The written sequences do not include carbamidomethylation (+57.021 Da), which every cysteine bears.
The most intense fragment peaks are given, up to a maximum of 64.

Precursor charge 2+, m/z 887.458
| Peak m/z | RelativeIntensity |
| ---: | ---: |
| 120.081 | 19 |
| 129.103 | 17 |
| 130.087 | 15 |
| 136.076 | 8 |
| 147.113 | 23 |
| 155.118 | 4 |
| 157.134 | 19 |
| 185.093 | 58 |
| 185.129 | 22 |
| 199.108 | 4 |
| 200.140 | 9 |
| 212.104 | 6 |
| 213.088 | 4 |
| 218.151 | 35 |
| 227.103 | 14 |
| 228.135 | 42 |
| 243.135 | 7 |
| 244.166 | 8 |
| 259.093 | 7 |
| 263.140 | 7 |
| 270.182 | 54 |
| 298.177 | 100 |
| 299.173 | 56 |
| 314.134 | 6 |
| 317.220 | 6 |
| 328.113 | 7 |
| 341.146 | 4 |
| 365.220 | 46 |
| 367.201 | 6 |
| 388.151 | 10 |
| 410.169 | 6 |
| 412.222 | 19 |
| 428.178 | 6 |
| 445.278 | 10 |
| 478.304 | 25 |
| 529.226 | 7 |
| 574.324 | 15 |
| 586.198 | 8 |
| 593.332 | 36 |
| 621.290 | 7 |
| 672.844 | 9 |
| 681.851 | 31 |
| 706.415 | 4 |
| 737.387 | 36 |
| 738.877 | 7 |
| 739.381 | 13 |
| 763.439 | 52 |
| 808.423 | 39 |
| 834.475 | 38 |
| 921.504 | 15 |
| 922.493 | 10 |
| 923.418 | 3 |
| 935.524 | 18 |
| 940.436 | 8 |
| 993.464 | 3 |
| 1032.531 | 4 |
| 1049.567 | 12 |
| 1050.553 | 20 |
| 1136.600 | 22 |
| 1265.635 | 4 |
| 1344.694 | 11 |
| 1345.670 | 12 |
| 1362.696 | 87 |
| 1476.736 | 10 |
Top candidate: [Acetyl]-AALNPESNTAGLDIFAK
Confidence: almost certain
PTMs: acetylation on the N-terminus
Calculated monoisotopic mass: 1772.8945 Da
Intensity explained: 81%
Bonds covered: 15 of 16
From protein: Chloride intracellular channel protein 1 (CLIC1, O00299)
Protein positions: 97-113
Taxon: Homo sapiens
Measured neutral mass: 1772.901 Da
Interpreted peaks: b3 (298.18) | y13 (1362.70) | b2 (185.09) | int. ALN (299.17) | a3 (270.18) | y7 (763.44) | y3 (365.22) | int. LN (228.14) | y8 (834.48) | y5 (593.33) | y2 (218.15) | y13++ (681.85) | y4 (478.30) | y1 (147.11) | y11 (1136.60) | int. AL (185.13) | immonium F (120.08) | b4 (412.22) | int. AL-CO (157.13) | y9 (935.52) | y1-H2O (129.10) | y1-NH3 (130.09) | int. PE (227.10) | y14++ 13C (739.38) | y10 (1049.57) | y13-NH3 (1345.67) | y13-H2O (1344.69) | y14 (1476.74) | y13-H2O++ (672.84) | y2-H2O (200.14) | b9 (940.44) | y14++ (738.88) | int. PESNT (529.23) | b6-NH3 (621.29) | int. PES (314.13) | int. NP (212.10) | int. NPES (428.18) | y6 (706.42) | int. NPE (341.15) | y10-NH3 (1032.53) | y12 (1265.64) | int. PE-CO (199.11) | b10-H2O (993.46) | b9-NH3 (923.42)

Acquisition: The sample material stems from Homo sapiens. The fragments were produced by HCD.